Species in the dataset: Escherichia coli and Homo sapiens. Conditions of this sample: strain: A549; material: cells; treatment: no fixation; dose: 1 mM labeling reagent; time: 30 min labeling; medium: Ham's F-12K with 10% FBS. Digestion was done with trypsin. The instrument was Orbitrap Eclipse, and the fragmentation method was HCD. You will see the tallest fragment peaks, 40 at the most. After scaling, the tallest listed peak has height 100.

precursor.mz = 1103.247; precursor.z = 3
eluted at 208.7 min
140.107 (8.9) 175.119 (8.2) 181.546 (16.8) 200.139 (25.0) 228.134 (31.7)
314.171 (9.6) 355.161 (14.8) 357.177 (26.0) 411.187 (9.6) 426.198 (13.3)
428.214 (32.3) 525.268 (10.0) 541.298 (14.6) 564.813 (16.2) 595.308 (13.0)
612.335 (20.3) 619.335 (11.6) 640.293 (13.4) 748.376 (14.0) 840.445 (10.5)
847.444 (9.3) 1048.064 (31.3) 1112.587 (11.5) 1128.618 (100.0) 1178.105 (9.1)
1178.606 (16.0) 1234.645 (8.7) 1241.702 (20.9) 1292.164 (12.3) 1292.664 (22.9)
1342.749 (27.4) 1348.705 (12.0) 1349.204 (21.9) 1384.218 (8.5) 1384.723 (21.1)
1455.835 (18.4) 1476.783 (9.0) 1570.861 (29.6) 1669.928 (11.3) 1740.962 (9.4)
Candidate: NLEALALDLMEPEQAVDLTLPK[+56.0262]VEAMNKR (prob. 90%)
Mods: propionylation on K22
Formula: C144H243N37O47S2
Backbone bonds with an ion: 21 of 28
From protein: X-ray repair cross-complementing protein 6 (XRCC6, P12956)
Position in protein: 489-517
Taxon: Homo sapiens
Assigned peaks:
1128.62	y9
428.21	b4
228.13	b2
1048.06	y18^2+
1570.86	y13
1342.75	y11
357.18	b3
200.14	a2
1292.66	b12-H2O
1349.20	y23^2+ isotope
1384.72	y24^2+ isotope
1241.70	y10
612.34	b6
1455.84	y12
564.81	y9^2+
1178.61	y20^2+ isotope
355.16	int(PEQ)
541.30	b5
748.38	y6
640.29	int(PEQAVD)
426.20	int(PEQA)
595.31	b6-NH3
1292.16	y22^2+
1348.71	y23^2+
619.34	y5
1112.59	y19^2+
1669.93	y14
840.45	b8
525.27	int(PEQAV)
314.17	int(LEA)
411.19	b4-NH3
1740.96	y15
847.44	y7
1178.11	y20^2+
1234.65	y21^2+
1384.22	y24^2+
175.12	y1